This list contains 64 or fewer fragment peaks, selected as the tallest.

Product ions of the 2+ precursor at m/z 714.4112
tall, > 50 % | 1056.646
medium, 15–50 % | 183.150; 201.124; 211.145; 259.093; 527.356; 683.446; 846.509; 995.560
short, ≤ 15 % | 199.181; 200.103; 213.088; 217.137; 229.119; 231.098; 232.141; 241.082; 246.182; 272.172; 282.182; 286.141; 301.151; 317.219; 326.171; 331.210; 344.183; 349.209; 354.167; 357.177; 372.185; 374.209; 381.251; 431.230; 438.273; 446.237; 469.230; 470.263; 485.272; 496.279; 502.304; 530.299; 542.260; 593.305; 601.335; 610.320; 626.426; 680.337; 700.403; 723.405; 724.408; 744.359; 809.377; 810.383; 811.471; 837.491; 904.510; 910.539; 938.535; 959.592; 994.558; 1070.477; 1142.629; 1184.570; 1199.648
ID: [Formyl]-ETLPLYGVPIAVK
Probability correct: 85%
Lower-ranked matches: none
Elemental formula: C68H110N14O19
Monoisotopic mass: 1426.8072 Da
Bonds covered: 9 of 12
From protein: Urea amidolyase (DUR1,2, P32528)
Protein's organism: Saccharomyces cerevisiae
Neutral mass: 1426.808 Da
Order not fixed by the main ion series: E1-T2, P9-I10, V12-K13
Peak assignments:
- internal LP-CO, 183.150
- internal LP, 211.145
- a2, 231.098
- b2-H2O, 241.082
- y2, 246.182
- b2, 259.093
- internal PIA, 282.182
- y3, 317.219
- a3, 344.183
- b3-H2O, 354.167
- internal PLY, 374.209
- internal VPIA, 381.251
- internal PLYG, 431.230
- b4, 469.230
- y5, 527.356
- internal PLYGV, 530.299
- y6, 626.426
- y7, 683.446
- y8, 846.509
- y9, 959.592
- y10, 1056.646

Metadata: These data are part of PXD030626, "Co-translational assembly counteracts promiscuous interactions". The sample was taken from Saccharomyces cerevisiae. The proteins were cleaved with trypsin. Instrument of acquisition: Orbitrap Fusion Lumos. Charge deconvolution was applied to those fragments whose charge was readable.